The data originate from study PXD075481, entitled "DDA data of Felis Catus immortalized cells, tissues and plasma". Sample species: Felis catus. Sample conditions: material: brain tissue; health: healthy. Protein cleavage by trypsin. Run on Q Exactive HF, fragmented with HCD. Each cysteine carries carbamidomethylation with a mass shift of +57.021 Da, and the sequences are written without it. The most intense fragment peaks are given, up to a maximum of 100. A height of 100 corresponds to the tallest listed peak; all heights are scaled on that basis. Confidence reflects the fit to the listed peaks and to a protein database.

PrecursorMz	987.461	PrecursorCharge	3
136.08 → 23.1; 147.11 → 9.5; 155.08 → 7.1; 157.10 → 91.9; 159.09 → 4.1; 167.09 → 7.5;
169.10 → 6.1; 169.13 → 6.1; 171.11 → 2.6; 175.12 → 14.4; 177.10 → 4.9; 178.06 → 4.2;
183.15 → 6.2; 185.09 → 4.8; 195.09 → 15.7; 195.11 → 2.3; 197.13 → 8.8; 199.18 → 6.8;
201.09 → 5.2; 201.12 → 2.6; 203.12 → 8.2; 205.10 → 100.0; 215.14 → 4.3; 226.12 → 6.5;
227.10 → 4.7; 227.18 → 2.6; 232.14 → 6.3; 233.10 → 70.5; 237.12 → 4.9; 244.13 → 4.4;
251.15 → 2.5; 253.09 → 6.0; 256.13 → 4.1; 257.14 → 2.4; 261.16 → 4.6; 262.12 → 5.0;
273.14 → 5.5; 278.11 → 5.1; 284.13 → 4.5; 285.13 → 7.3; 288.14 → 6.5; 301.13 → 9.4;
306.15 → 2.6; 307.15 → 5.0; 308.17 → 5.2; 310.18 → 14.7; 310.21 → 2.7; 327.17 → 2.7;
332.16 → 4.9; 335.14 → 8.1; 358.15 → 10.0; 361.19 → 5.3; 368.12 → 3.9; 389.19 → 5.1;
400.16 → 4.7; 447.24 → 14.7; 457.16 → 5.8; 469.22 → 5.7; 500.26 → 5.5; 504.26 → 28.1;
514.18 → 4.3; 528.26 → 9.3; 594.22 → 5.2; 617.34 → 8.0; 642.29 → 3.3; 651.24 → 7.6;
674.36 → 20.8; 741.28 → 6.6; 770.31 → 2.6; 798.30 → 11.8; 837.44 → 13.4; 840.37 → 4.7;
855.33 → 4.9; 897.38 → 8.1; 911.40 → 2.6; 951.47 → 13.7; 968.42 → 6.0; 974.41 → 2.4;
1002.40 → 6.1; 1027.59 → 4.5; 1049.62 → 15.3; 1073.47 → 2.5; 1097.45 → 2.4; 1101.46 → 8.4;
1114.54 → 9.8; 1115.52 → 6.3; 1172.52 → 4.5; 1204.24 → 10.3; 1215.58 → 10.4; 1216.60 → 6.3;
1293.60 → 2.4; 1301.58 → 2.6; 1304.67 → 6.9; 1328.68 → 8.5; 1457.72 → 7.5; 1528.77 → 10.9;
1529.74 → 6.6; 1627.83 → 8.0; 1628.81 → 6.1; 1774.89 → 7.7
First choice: TMVGFGPEDDHFVAELTYNYGIGHYK - 99%
Chemical formula: C136H190N32O41S | Theoretical neutral mass: 2959.3487 Da | Bonds covered: 18 of 25 | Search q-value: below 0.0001 | Source protein: VOC domain-containing protein (CALB2, A0ABI8ANG1) | Protein positions: 63-88 | Species: Felis catus | Stretches of unproven order: T1-M2, F5-H11
Peak assignments:
  205.10 a2
  157.10 internal-VG
  233.10 b2
  504.26 y4
  136.08 Imm-Y
  674.36 y6
  195.09 internal-GH
  310.18 y2
  447.24 y3
  951.47 y8
  837.44 y7
  1528.77 y13
  1215.58 y10
  358.15 internal-GHY
  1114.54 y9
  147.11 y1
  301.13 internal-HY
  197.13 internal-LT-H2O
  1328.68 y11
  617.34 y5
  1627.83 y14
  1774.89 y15
  1457.72 y12
  167.09 internal-GH-CO
  285.13 internal-HF
  155.08 internal-GP
  741.28 internal-PEDDHF
  288.14 internal-MVG
  253.09 internal-DH
  457.16 internal-PEDD
  273.14 internal-HY-CO
  361.19 internal-VGFG
  594.22 internal-PEDDH
  308.17 internal-IGH
  201.09 internal-AE
  278.11 internal-YN
  389.19 b4
  262.12 internal-GFG
  332.16 b3
  227.10 internal-PE
  400.16 internal-DHF
  1172.52 b21^2
  284.13 internal-GPE
  215.14 internal-LT
  171.11 internal-VA
  257.14 internal-HF-CO